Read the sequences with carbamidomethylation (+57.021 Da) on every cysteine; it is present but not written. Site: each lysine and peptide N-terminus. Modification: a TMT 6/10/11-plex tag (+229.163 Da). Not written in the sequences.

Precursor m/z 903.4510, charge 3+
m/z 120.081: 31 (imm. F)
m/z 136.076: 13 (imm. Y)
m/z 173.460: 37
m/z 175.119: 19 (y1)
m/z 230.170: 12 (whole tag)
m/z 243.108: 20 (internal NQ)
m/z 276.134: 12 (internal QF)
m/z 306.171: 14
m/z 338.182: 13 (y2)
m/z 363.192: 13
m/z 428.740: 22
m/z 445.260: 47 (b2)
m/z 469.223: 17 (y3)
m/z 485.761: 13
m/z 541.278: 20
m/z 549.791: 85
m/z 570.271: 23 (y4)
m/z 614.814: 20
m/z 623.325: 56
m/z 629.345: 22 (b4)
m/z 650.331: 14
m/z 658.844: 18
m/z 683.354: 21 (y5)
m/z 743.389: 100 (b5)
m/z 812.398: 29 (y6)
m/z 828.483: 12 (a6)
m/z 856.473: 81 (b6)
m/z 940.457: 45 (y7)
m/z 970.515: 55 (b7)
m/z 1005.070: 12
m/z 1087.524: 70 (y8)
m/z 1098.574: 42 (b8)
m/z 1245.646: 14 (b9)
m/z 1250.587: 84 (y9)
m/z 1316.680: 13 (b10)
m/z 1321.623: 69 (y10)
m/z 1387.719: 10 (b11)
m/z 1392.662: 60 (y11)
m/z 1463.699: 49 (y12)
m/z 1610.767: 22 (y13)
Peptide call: TNPSNINQFAAAYFQELTMYR
Estimated confidence: 99%
PTMs: only the fixed ones
Theoretical neutral mass: 2707.3267 Da
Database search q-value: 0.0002
From protein: Calcium-binding tyrosine phosphorylation-regulated protein (CABYR, O75952)
Residues: 28-48
Protein's organism: Homo sapiens
Measured neutral mass: 2707.331 Da
Residues the ladder does not order: T1-N2, P3-S4

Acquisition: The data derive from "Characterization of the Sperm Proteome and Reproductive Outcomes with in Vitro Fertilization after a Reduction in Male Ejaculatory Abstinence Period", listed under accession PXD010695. The sample analysed here came from Homo sapiens. Conditions of this sample: material: sperm from semen; clinical group: normal. enzyme=trypsin. Note that the data were acquired on Orbitrap Fusion with HCD fragmentation.